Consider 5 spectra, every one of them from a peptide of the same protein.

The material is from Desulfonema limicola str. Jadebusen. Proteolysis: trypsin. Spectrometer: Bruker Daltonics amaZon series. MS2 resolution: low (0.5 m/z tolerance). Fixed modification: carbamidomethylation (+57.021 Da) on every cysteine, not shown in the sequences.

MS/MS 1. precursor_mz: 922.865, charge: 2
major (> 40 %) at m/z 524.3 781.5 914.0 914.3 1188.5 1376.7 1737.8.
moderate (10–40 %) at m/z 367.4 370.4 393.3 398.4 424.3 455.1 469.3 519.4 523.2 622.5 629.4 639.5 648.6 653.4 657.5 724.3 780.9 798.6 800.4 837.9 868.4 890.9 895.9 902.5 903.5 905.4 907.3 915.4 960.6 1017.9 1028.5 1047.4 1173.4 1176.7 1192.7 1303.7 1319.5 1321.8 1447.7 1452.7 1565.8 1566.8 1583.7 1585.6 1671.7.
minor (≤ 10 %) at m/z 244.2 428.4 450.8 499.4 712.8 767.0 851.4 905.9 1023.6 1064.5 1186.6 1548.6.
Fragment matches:
393.3  y3
524.3  y4
653.4  y5
781.5  y7
868.4  y8
1028.5  y9
1188.5  y10
1319.5  y11
1376.7  y12
1447.7  y13
780.9  y14²⁺
837.9  y15²⁺
398.4  b4
469.3  b5
657.5  b7
1064.5  b10
1192.7  b12
1321.8  b13
1452.7  b14
1583.7  b15
244.2  y2-H2O
851.4  y8-NH3
639.5  b7-H2O
800.4  b8-NH3
1303.7  b13-H2O
1565.8  b15-H2O
370.4  a4
629.4  a7
724.3  y6 or y13²⁺
914.0  prec-H2O²⁺
1566.8  b15-H2O iso1
Best candidate: GINLAGMCCSGAEMMSR
How sure: 99%
Other candidates: nothing close

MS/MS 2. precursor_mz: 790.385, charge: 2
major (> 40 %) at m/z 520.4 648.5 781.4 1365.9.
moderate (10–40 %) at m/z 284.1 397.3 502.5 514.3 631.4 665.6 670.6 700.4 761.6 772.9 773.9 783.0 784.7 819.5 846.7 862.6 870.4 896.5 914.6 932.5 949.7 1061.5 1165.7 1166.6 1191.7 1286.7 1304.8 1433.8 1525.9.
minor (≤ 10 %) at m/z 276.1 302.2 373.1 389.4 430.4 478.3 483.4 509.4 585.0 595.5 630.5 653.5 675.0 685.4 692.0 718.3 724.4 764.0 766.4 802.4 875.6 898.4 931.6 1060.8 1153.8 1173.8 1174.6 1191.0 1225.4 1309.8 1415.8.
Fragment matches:
389.4  y3
520.4  y4
648.5  y5
761.6  y6
862.6  y7
949.7  y8
1165.7  y10
1365.9  y12
302.2  b3
502.5  b5
631.4  b6
718.3  b7
819.5  b8
932.5  b9
1060.8  b10
1191.7  b11
1304.8  b12
1433.8  b13
630.5  y5-H2O
931.6  y8-H2O
397.3  b4-H2O
700.4  b7-H2O
914.6  b9-H2O
1173.8  b11-H2O
1174.6  b11-NH3
1286.7  b12-H2O
1415.8  b13-H2O
781.4  prec-H2O²⁺
Best candidate: DVSISESTIQMLEK
How sure: 99%
Other candidates: nothing close

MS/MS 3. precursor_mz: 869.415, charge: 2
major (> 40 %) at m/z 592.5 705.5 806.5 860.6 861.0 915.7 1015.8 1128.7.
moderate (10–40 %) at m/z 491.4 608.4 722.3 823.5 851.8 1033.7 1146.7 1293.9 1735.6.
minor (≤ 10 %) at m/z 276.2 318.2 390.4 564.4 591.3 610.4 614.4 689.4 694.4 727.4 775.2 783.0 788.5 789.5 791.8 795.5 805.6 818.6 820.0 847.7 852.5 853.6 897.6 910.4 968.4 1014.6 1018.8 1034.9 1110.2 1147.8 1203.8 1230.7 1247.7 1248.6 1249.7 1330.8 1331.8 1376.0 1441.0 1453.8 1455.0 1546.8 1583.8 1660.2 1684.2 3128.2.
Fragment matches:
276.2  y2
390.4  y3
491.4  y4
592.5  y5
705.5  y6
818.6  y7
915.7  y8
1293.9  y11
1453.8  y12
727.4  y12²⁺
820.0  y14²⁺
608.4  b5
722.3  b6
823.5  b7
1033.7  b9
1146.7  b10
1247.7  b11
897.6  y8-H2O
591.3  b5-NH3
805.6  b7-H2O
806.5  b7-NH3
1015.8  b9-H2O
1128.7  b10-H2O
1230.7  b11-NH3
1330.8  b12-H2O
1546.8  b14-NH3
694.4  a6
795.5  a7
860.6  prec-H2O²⁺
1034.9  b9 iso1
1147.8  b10 iso1
1248.6  b11 iso1
1455.0  y12 iso1
Best candidate: VGQCYNTPIITTNTR
How sure: 99%
Other candidates: nothing close

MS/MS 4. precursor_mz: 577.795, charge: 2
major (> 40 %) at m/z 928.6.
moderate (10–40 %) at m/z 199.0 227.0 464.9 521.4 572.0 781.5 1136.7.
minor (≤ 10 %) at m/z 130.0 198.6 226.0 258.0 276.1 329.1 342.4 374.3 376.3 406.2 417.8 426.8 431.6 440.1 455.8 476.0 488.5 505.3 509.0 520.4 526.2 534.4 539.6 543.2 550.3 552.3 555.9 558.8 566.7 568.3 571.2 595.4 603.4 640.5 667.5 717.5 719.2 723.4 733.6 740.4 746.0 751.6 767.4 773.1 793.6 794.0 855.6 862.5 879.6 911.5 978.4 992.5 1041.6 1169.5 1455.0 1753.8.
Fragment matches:
276.1  y2
552.3  y4
667.5  y5
781.5  y6
928.6  y7
464.9  y7²⁺
1041.6  y8
521.4  y8²⁺
227.0  b2
374.3  b3
488.5  b4
603.4  b5
879.6  b7
534.4  y4-H2O
911.5  y7-NH3
862.5  b7-NH3
199.0  a2
Best candidate: LLFNDFEEK
How sure: 99%
Other candidates: nothing close

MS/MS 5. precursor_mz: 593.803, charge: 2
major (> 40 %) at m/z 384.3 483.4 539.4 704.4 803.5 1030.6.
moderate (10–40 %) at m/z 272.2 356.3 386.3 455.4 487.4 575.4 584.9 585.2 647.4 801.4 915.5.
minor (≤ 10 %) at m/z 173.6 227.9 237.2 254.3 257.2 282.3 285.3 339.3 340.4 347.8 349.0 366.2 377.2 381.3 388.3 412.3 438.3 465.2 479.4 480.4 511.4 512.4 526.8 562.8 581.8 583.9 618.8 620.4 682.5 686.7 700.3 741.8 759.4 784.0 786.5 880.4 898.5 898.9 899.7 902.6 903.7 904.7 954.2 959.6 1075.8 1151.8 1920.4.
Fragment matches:
272.2  y2
386.3  y3
487.4  y4
647.4  y5
704.4  y6
803.5  y7
902.6  y8
959.6  y9
480.4  y9²⁺
1030.6  y10
285.3  b4
384.3  b5
483.4  b6
700.3  b8
801.4  b9
915.5  b10
254.3  y2-H2O
786.5  y7-NH3
366.2  b5-H2O
465.2  b6-H2O
682.5  b8-H2O
898.5  b10-NH3
257.2  a4
356.3  a5
455.4  a6
585.2  prec-H2O²⁺
903.7  y8 iso1
Best candidate: GVAGVVGCTNPR
How sure: 99%
Other candidates: nothing close

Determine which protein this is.
Carbon monoxide dehydrogenase (cdhA, A0A975B5C7).

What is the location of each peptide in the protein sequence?
DVSISESTIQMLEK (16-29), GINLAGMCCSGAEMMSR (298-314), VGQCYNTPIITTNTR (352-366), GVAGVVGCTNPR (448-459), LLFNDFEEK (597-605).

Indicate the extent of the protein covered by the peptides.
Sequence coverage is 10% (67 of 654 residues).